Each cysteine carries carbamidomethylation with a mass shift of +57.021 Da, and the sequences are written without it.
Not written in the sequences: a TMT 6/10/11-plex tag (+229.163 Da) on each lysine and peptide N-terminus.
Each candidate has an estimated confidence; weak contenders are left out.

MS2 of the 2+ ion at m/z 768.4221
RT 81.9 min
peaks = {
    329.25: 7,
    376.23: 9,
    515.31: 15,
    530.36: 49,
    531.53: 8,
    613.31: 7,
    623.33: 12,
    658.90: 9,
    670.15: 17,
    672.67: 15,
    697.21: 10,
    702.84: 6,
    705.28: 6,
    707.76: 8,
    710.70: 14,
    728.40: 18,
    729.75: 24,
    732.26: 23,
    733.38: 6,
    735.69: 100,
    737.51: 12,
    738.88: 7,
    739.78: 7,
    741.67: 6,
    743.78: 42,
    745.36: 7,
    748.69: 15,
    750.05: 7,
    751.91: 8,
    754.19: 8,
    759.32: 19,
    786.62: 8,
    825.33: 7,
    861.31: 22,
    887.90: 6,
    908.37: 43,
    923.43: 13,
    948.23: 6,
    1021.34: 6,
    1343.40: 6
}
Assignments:
329.25 b1
376.23 y1
515.31 b2
530.36 y3
531.53 y3 isotope
613.31 y4-H3PO4
759.32 p-H2O++
908.37 b6-H3PO4
923.43 y7-H3PO4
1021.34 y7
Rank 1: VWPVNT(+79.97)PGK (confident)
PTMs: phosphorylation on T6
Molecular formula: C63[13C]8H113N14[15N]2O19P
Calculated mass: 1534.8315 Da
Explained intensity: 29%
Bonds covered: 4 of 8
Protein: CWF19-like protein 2 (CWF19L2, Q2TBE0)
Organism: Homo sapiens
Neutral mass: 1534.830 Da
Residues the ladder does not order: P3-T6, P7-G8

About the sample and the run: The sample was sourced from Homo sapiens. Proteins were digested with trypsin. Instrument: Orbitrap Fusion Lumos; fragmentation: CID. MS2 resolution: low (0.5 m/z tolerance).